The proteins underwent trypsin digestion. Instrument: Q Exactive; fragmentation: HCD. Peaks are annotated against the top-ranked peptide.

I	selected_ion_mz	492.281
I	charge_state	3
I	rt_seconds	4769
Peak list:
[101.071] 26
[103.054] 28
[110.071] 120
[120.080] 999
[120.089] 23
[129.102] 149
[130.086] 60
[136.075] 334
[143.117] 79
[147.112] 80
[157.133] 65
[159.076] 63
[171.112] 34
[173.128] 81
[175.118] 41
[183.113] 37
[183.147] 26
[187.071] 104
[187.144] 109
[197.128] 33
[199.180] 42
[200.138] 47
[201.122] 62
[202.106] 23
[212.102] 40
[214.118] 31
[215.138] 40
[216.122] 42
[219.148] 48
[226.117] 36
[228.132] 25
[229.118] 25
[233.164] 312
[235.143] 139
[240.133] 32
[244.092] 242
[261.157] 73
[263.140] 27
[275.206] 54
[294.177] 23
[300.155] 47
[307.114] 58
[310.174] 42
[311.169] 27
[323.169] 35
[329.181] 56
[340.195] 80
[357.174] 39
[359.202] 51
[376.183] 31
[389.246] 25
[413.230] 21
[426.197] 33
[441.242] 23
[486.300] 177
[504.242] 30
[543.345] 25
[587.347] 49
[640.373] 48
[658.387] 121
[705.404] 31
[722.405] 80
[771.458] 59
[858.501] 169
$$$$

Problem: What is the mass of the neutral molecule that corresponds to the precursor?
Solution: By the relation M = (m/z − 1.00728) × 3, M is 1473.821 Da.

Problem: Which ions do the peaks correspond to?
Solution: 147.112 y1, 261.157 y2, 376.183 y3, 504.242 y4, 215.138 b2, 658.387 b6, 771.458 b7, 858.501 b8, 486.300 b9 2+, 129.102 y1-H2O, 130.086 y1-NH3, 197.128 b2-H2O, 640.373 b6-H2O, 187.144 a2, 101.071 imm Q

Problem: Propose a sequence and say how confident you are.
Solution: TISVKELSLQDNK
How sure: 0.90

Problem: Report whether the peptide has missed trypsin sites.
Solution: 1: after K5.